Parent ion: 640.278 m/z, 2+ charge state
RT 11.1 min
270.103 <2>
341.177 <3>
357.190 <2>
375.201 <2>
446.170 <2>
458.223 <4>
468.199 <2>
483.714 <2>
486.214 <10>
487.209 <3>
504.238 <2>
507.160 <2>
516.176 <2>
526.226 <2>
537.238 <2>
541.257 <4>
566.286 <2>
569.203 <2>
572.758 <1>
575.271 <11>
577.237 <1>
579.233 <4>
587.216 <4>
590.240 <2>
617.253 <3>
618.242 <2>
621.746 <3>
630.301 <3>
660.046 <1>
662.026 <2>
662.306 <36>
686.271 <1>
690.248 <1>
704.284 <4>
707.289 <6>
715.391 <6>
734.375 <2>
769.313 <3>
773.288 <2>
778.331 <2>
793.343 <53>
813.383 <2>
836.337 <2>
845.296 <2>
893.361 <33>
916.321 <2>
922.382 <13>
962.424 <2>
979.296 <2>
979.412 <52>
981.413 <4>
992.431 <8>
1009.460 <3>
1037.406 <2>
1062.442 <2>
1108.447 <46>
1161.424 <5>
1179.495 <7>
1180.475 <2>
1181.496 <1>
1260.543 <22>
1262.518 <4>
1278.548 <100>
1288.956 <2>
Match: EGTVGEGAMGEDK
Confidence: fairly confident
Alternatives: none found
PTMs: none
Theoretical neutral mass: 1278.5398 Da
Intensity explained: 10%
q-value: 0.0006
Protein match: NADH dehydrogenase [ubiquinone] 1 alpha subcomplex assembly factor 3 (PDIGIT_LOCUS10965, A0A9W4XMX8)
Neutral mass: 1278.541 Da
Stretches of unproven order: E1-T3, G7-A8, M9-K13
Fragment assignments: b3-H2O = 270.10, y5 = 579.23, y7 = 707.29, y8 = 836.34, y9 = 893.36, y10 = 992.43

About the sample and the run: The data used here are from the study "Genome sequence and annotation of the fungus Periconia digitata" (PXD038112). The analysed material came from Periconia digitata. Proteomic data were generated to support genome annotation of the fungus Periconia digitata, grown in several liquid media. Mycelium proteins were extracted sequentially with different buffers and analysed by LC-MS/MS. Recorded for this sample: strain: Y3 (CNCM I-4278); material: mycelium. The peptides result from digestion with trypsin. Instrument = timsTOF Pro.